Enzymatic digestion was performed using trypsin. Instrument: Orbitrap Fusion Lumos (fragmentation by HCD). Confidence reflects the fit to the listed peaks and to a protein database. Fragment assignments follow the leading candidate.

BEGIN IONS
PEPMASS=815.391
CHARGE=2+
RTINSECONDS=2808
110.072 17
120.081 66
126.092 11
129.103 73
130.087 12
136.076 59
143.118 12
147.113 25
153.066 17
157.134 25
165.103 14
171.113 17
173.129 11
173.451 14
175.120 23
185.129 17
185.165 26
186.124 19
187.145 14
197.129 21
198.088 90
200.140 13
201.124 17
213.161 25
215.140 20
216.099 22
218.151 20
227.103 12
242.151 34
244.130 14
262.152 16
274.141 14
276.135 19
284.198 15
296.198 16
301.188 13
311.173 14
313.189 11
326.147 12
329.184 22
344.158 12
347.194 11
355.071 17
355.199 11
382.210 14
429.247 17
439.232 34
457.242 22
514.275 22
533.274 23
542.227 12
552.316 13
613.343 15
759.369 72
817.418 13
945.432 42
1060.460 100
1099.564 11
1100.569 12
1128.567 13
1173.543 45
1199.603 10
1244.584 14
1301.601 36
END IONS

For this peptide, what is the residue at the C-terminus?
K, that is, lysine.

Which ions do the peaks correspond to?
y1 = 147.113 | y2 = 218.151 | y3 = 347.194 | y4 = 533.274 | y6 = 759.369 | y8 = 945.432 | y9 = 1060.460 | y10 = 1173.543 | y11 = 1244.584 | y12 = 1301.601 | b3 = 216.099 | b4 = 329.184 | b6 = 457.242 | y1-18 = 129.103 | y1-17 = 130.087 | y2-18 = 200.140 | y2-17 = 201.124 | b3-18 = 198.088 | b4-18 = 311.173 | b6-18 = 439.232 | b7-18 = 552.316 | a4 = 301.188 | a6 = 429.247 | int(LG-28) = 143.118 | int(AL-28) = 157.134 | int(LG) = 171.113 | int(AL) = 185.129 | int(EP) = 227.103 | int(ALG) = 242.151 | int(ALGA) = 313.189 | int(EPEW) = 542.227

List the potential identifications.
* GSALGALN(+0.98)GEPEWEAK - 99%

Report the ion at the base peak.
The peak at m/z 1060.460 belongs to y9, i.e. the last 9 residues (NGEPEWEAK), charge 1+.